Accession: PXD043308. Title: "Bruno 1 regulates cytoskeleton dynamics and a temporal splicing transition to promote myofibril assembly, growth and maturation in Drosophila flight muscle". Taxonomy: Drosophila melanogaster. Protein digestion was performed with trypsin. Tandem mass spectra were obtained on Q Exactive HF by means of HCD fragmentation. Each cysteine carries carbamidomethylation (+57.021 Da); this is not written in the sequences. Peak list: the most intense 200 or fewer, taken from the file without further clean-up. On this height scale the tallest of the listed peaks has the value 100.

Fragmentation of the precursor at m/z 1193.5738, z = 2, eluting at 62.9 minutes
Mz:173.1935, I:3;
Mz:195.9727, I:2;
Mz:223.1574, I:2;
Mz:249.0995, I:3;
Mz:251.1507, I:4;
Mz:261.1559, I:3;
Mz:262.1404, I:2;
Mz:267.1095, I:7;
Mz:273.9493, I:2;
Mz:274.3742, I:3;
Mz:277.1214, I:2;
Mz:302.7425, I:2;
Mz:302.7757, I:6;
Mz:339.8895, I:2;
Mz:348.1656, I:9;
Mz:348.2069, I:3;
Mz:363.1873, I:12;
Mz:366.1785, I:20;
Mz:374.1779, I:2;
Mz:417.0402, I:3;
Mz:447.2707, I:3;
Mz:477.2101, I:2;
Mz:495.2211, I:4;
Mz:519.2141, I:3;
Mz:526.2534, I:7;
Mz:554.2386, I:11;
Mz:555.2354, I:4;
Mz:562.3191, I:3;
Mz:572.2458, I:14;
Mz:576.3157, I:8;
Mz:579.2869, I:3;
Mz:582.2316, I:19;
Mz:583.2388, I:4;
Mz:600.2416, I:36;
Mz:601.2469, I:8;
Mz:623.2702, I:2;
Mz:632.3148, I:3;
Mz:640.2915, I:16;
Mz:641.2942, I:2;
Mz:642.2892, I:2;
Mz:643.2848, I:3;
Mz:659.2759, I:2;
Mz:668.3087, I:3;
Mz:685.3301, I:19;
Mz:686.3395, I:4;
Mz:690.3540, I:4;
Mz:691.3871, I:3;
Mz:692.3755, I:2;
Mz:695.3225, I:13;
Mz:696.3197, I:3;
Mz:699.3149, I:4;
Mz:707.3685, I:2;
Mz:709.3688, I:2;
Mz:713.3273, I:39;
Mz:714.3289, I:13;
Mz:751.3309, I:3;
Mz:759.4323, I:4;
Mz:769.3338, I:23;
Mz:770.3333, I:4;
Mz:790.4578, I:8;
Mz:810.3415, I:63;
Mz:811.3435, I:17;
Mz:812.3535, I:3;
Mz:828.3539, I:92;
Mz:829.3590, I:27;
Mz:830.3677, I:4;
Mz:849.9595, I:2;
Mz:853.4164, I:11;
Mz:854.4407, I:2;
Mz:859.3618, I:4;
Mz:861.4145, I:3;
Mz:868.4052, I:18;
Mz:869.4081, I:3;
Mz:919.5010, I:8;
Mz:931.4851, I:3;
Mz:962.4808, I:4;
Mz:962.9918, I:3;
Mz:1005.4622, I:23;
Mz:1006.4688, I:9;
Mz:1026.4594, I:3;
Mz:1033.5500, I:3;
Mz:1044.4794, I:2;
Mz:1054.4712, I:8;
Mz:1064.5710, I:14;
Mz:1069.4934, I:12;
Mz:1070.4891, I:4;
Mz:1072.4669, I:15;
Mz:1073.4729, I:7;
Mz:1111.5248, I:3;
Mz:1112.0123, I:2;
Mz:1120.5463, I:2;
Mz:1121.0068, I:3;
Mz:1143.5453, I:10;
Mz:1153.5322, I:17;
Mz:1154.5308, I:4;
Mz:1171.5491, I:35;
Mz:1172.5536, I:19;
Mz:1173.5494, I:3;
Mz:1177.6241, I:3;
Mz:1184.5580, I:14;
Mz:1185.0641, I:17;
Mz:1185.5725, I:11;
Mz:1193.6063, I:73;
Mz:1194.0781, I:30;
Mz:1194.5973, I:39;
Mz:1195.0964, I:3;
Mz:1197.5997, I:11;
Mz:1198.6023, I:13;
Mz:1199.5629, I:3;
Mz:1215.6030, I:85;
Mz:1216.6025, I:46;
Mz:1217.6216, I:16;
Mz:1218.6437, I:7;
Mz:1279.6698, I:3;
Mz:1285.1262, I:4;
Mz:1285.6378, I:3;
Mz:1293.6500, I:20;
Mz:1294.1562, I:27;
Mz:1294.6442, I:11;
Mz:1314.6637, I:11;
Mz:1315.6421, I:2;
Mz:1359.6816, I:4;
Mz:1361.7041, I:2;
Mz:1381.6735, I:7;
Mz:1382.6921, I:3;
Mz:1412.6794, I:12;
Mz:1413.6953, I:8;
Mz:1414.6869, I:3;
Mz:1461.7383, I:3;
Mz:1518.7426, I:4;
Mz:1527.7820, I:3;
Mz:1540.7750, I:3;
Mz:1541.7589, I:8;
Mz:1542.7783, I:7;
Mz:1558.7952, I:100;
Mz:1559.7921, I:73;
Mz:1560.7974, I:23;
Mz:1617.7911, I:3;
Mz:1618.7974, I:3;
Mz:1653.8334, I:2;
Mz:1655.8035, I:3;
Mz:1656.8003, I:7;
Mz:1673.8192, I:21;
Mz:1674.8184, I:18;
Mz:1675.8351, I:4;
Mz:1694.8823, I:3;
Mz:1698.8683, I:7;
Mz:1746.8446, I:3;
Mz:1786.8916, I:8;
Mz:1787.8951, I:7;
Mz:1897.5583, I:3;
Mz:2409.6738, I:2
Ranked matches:
#1 EGFEHLDPFVPIHVENYTDK | 99%
Modifications: none
Monoisotopic mass: 2385.1277 Da
Explained intensity: 71%
Bond coverage: 14 of 19
From protein: Small ribosomal subunit protein mS29 (mRpS29, Q9W253)
Neutral mass: 2385.133 Da
Residues the ladder does not order: E1-E4, P11-I12, D19-K20
Ion assignments: 1558.80 y13, 828.35 b7, 1215.60 y10, 1559.79 y13 13C, 810.34 b7-H2O, 1216.60 y10 13C, 713.33 b6, 600.24 b5, 1171.55 b10, 829.36 b7 13C, 1005.46 y8, 769.33 y6, 1560.80 y13 13C2, 1673.82 y14, 366.18 HLD internal, 1172.55 b10 13C, 582.23 b5-H2O, 685.33 a6, 868.41 y7, 1674.82 y14 13C, 811.34 b7-H2O 13C, 1153.53 b10-H2O, 1185.06 p-H2O^2 13C, 640.29 y5, 1072.47 b9, 572.25 a5, 1184.56 p-H2O^2, 695.32 b6-H2O, 714.33 b6 13C, 1198.60 y10-H2O 13C, 363.19 y3, 1197.60 y10-H2O, 1314.66 y11, 1185.57 p-H2O^2 13C2, 1143.55 a10, 1006.47 y8 13C, 601.25 b5 13C, 1541.76 y13-NH3, 1054.47 b9-H2O, 1786.89 y15, 576.32 PIHVE internal, 267.11 EH internal, 1656.80 y14-NH3, 1381.67 b12, 1787.90 y15 13C, 526.25 y4, 1073.47 b9 13C, 962.48 y16^2, 690.35 PIHVEN internal, 1675.84 y14 13C2, 1154.53 b10-H2O 13C, 686.34 a6 13C, 583.24 b5-H2O 13C, 830.37 b7 13C2, 770.33 y6 13C, 251.15 HL internal, 495.22 EHLD internal, 1518.74 b13, 1111.52 b19-H2O^2, 1746.84 b15, 1540.78 y13-H2O, 447.27 VPIH internal, 1461.74 y12, 1617.79 b14, 1173.55 b10 13C2, 249.10 EH-H2O internal, 1655.80 y14-H2O, 751.33 y6-H2O, 869.41 y7 13C, 696.32 b6-H2O 13C, 812.35 b7-H2O 13C2, 1618.80 b14 13C, 1044.48 a9, 1120.55 y19-NH3^2, 623.27 y5-NH3, 262.14 y2, 1112.01 b19-NH3^2, 641.29 y5 13C, 223.16 HL-CO internal